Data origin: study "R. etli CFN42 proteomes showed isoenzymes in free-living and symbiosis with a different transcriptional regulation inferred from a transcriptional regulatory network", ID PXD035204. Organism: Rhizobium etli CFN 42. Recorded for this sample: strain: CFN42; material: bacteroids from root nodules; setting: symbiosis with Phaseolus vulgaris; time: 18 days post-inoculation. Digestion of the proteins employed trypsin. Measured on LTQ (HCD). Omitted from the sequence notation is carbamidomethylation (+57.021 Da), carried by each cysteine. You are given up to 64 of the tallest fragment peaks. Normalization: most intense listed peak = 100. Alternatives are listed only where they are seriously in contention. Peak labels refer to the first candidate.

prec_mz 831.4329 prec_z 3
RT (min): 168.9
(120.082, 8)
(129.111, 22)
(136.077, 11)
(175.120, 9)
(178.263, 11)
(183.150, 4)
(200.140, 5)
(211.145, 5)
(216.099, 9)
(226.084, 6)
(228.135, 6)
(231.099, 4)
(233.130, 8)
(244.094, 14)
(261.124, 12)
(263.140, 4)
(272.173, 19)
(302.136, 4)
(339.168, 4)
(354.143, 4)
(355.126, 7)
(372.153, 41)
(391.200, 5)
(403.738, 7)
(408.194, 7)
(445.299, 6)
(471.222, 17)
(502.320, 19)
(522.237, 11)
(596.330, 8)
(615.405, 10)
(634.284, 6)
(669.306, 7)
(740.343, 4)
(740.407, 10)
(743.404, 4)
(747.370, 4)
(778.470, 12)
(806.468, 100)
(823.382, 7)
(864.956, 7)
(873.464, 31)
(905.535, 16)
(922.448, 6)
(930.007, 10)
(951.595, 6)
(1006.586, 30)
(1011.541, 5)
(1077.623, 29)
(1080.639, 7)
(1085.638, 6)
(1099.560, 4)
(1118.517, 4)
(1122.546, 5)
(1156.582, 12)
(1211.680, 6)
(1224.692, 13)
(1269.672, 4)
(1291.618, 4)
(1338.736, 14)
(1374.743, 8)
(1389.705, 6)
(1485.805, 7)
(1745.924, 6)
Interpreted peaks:
- 175.120: y1
- 596.330: y5
- 806.468: y7
- 403.738: y7^2
- 905.535: y8
- 1006.586: y9
- 1077.623: y10
- 1224.692: y11
- 1338.736: y12
- 1485.805: y13
- 743.404: y13^2
- 1745.924: y15
- 873.464: y15^2
- 930.007: y16^2
- 1011.541: y17^2
- 244.094: b2
- 372.153: b3
- 471.222: b4
- 634.284: b5
- 747.370: b6
- 864.956: y15-NH3^2
- 226.084: b2-H2O
- 354.143: b3-H2O
- 355.126: b3-NH3
- 216.099: a2
- 183.150: LP-CO internal
- 200.140: QV-CO internal
- 211.145: LP internal
- 228.135: QV internal
- 233.130: PY-CO internal
- 261.124: PY internal
- 263.140: VY internal
- 391.200: QVY internal
- 408.194: PYF internal
- 522.237: PYFN internal
- 669.306: PYFNF internal
- 740.343: PYFNFA internal
- 120.082: immonium F
- 136.077: immonium Y
Best hit: NEQVYLPYFNFATVPLGHNLR
Conf.: 99%
Close rivals: none in contention
Modified residues: none; Molecular formula: C117H170N30O31; Theoretical neutral mass: 2491.2648 Da; Backbone bonds with an ion: 14 of 20; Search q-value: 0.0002; Protein: Probable oxidoreductase protein (RHE_CH04054, Q2K2Y8); Protein positions: 250-270; Taxon: Rhizobium etli; Precursor neutral mass: 2491.277 Da; Order not fixed by the main ion series: N1-E2, P7-Y8, P15-L16, G17-L20